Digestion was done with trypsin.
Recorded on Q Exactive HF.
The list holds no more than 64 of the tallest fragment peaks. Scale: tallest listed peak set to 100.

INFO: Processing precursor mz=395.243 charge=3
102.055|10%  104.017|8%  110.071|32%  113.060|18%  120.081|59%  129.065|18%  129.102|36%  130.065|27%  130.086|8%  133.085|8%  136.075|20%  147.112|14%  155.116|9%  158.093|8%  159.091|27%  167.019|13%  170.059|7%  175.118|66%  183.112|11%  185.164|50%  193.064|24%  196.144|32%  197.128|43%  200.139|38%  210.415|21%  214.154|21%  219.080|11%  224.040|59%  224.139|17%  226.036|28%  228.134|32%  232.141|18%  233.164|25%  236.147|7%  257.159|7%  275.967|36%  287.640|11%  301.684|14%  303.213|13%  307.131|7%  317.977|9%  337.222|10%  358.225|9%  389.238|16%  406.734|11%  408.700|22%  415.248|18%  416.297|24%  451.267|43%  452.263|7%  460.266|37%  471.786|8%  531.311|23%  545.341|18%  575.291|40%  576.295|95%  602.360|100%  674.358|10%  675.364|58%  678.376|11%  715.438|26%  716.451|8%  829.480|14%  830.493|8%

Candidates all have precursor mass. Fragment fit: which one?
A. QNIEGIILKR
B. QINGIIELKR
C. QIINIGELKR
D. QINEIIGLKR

Best fit: C

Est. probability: 99%
Matched peaks: 102.055 -> imm(E); 158.093 -> y1-17; 175.118 -> y1; 200.139 -> y3-17^2+; 214.154 -> a2; 224.139 -> b2-18; 301.684 -> y5^2+; 303.213 -> y2; 337.222 -> b3-18; 358.225 -> y6^2+; 389.238 -> precursor-18^3+; 406.734 -> y7-17^2+; 415.248 -> y7^2+; 416.297 -> y3; 451.267 -> b4-18; 471.786 -> y8^2+; 545.341 -> y4; 602.360 -> y5; 715.438 -> y6; 829.480 -> y7